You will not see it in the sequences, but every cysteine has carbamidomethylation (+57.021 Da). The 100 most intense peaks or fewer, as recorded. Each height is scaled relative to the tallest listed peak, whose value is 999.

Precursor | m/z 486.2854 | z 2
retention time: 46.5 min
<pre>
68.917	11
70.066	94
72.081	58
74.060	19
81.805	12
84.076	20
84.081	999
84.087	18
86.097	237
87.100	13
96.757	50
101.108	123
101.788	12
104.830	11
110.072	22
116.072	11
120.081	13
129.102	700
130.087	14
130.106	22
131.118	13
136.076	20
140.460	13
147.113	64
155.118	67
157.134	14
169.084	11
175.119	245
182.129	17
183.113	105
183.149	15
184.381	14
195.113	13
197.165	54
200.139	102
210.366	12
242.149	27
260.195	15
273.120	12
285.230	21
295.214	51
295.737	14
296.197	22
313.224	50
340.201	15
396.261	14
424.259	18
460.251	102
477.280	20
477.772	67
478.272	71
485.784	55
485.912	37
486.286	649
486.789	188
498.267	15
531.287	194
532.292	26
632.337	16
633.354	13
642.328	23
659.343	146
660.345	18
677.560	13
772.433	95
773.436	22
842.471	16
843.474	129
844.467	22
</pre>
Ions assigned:
m/z 175.119: y1
m/z 460.251: y4
m/z 531.287: y5
m/z 659.343: y6
m/z 772.433: y7
m/z 843.474: y8
m/z 200.139: b2
m/z 313.224: b3
m/z 273.120: y2-NH3
m/z 642.328: y6-NH3
m/z 182.129: b2-H2O
m/z 183.113: b2-NH3
m/z 295.214: b3-H2O
m/z 296.197: b3-NH3
m/z 424.259: b4-NH3
m/z 101.108: a1
m/z 285.230: a3
m/z 477.280: prec-H2O 2+
m/z 477.772: prec-NH3 2+
m/z 486.286: prec 2+
m/z 242.149: int. IQ
m/z 84.081: imm. K-NH3
m/z 86.097: imm. L/I
m/z 87.100: imm. L/I 13C
m/z 478.272: prec-NH3 2+ 13C
m/z 486.789: prec 2+ 13C
m/z 532.292: y5 13C
m/z 660.345: y6 13C
m/z 773.436: y7 13C
Possible identities:
#1 KAIQAGLDR, 99%
Error: +0.3 ppm
Matched intensity: 70%
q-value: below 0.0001
Protein: long-chain-fatty-acid--CoA ligase (TRIADDRAFT_49993, B3RRR3)
Position in protein: 531-539

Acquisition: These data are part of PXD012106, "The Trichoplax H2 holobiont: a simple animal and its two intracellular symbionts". The origin of the sample is Trichoplax sp. H2. Sample conditions: material: whole animals. Protein digestion was performed with trypsin. Recorded with HCD fragmentation (instrument: Q Exactive).